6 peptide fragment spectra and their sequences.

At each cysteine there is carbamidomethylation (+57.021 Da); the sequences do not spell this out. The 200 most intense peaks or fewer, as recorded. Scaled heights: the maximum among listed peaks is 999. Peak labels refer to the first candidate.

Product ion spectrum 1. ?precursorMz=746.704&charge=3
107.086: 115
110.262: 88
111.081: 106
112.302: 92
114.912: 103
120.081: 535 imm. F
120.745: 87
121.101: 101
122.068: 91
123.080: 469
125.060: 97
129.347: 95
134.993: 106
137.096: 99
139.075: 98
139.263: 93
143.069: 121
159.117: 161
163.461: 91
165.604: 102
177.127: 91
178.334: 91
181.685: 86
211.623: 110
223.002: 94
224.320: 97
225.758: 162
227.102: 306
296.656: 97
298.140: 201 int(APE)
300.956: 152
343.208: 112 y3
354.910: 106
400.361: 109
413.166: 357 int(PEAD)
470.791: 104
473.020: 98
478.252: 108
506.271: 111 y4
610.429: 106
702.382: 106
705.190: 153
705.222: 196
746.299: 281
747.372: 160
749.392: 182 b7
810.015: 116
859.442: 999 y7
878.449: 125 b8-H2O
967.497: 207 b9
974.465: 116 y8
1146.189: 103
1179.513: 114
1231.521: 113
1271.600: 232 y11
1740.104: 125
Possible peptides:
- QHALGEIFAPEADPQQYPAR (90%)
Calculated monoisotopic mass: 2237.0865 Da | Explained intensity: 36%

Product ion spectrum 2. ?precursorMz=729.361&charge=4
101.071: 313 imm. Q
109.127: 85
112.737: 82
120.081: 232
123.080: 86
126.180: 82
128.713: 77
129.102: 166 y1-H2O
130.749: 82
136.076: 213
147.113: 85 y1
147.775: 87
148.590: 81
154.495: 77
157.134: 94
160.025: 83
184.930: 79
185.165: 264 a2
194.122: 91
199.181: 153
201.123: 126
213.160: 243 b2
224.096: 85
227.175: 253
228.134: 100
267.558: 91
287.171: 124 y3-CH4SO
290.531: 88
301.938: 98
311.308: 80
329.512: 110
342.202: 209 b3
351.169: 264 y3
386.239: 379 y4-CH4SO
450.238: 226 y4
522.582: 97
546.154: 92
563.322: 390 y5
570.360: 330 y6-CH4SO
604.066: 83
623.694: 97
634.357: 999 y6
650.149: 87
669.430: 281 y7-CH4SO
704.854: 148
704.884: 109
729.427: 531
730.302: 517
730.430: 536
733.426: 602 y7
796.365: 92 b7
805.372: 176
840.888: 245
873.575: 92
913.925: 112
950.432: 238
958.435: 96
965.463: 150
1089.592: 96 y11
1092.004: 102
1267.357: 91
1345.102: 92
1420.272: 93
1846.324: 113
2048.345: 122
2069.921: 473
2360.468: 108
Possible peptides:
- LVEMHADSREEIESAQAGDIVAIVGM(+15.99)K (90%)
Calculated monoisotopic mass: 2913.4212 Da | Explained intensity: 41%

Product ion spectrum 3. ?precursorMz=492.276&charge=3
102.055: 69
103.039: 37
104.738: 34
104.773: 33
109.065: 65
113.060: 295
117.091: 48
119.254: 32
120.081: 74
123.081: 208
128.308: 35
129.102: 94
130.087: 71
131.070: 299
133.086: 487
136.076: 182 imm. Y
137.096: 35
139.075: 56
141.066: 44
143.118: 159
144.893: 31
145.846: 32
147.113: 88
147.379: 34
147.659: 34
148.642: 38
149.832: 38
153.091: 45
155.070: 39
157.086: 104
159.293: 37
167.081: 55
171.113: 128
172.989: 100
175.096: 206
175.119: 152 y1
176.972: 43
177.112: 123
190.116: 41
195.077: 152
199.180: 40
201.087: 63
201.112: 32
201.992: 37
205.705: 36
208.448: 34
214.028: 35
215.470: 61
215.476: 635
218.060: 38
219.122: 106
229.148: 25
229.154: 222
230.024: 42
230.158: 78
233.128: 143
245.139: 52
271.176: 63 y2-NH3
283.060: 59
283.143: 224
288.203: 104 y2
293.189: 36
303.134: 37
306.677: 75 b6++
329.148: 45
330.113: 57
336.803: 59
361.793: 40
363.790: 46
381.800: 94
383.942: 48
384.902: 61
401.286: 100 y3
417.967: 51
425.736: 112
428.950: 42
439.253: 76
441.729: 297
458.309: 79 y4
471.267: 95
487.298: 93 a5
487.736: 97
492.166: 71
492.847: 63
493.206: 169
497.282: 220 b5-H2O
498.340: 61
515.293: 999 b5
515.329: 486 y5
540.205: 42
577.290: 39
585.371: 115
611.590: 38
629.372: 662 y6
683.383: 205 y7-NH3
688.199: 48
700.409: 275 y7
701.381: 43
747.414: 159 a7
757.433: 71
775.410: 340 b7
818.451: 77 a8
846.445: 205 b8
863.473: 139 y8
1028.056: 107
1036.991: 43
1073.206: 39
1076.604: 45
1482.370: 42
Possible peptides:
- RLGSTPYANGGLLR (99%)
Calculated monoisotopic mass: 1473.8052 Da | Explained intensity: 37%

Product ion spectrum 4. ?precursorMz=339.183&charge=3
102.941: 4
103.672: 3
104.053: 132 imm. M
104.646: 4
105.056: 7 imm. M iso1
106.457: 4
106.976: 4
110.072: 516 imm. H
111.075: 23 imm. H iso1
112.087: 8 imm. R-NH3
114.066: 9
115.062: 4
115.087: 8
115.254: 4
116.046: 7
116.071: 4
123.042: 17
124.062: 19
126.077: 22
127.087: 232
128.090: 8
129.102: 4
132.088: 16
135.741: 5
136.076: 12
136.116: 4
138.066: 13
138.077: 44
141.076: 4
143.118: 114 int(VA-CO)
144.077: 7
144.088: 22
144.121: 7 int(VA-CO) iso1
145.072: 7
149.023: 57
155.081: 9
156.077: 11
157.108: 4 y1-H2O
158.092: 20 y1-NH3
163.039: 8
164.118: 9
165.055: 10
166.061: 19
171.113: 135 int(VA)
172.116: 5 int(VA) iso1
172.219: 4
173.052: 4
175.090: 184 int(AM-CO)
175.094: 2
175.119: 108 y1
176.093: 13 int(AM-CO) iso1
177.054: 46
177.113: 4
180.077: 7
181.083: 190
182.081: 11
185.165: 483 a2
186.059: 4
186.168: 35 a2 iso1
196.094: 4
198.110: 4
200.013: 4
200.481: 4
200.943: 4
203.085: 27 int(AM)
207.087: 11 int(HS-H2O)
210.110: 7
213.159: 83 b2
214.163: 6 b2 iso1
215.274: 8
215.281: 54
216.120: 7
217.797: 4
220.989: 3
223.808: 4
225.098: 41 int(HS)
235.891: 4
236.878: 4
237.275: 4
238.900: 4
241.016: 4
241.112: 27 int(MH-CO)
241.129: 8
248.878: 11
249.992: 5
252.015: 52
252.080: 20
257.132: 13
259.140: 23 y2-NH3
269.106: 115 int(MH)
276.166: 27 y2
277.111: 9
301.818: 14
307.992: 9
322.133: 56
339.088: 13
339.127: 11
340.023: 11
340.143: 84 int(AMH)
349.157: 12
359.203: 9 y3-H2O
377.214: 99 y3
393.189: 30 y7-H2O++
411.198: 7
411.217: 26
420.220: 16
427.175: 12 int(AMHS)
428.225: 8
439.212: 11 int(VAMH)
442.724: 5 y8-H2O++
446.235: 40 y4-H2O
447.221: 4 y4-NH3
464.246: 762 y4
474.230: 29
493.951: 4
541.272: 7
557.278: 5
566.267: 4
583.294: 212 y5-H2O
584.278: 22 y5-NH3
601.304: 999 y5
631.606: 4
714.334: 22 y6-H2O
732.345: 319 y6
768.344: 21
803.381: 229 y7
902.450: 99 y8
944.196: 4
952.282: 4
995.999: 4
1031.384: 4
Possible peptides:
- IVAMHSTTR (99%)
Calculated monoisotopic mass: 1014.5280 Da | Explained intensity: 78%

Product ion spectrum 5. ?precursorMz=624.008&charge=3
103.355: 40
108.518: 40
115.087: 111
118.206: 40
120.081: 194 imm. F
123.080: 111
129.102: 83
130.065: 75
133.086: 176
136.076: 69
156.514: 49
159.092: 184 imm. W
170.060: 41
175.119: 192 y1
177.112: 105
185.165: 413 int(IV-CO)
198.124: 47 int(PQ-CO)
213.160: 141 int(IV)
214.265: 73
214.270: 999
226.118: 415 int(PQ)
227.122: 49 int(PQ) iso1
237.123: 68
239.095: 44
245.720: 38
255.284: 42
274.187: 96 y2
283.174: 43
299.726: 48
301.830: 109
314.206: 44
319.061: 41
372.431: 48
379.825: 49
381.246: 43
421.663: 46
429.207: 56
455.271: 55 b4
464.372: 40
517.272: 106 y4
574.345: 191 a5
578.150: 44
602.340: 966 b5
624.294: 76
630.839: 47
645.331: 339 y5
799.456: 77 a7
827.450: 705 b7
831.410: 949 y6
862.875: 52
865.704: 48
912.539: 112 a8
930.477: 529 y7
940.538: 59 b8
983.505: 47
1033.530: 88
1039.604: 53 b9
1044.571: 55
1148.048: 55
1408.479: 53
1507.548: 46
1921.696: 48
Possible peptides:
- RQLGFPQIVWQNEVR (99%)
Calculated monoisotopic mass: 1869.0009 Da | Explained intensity: 63%

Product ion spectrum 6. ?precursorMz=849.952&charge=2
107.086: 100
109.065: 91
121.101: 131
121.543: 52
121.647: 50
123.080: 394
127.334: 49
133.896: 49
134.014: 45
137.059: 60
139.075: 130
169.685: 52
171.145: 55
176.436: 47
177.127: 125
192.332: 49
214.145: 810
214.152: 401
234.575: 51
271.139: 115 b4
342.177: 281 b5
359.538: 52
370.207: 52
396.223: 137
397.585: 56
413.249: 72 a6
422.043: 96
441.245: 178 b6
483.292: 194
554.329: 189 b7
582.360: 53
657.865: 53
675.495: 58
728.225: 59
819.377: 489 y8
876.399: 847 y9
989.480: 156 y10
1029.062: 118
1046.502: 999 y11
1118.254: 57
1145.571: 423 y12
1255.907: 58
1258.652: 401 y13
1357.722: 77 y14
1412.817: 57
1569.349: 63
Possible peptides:
- AGAAAVLVGIGPGAACTSR (90%)
Calculated monoisotopic mass: 1697.8883 Da | Explained intensity: 52%

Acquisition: Origin (species): Synechocystis sp. PCC 6803. The study combined ribosome profiling and deep proteomics to identify nested genes in the cyanobacterium Synechocystis sp. PCC 6803. FLAG-tagged proteins, including nested-gene products and their host-gene products, with sfGFP-FLAG as control, were expressed from a rhamnose-inducible plasmid and subjected to anti-FLAG co-immunoprecipitation in triplicate. Digest: trypsin. Spectra from Q Exactive HF. The software merged each recognised isotope cluster into one peak at charge 1.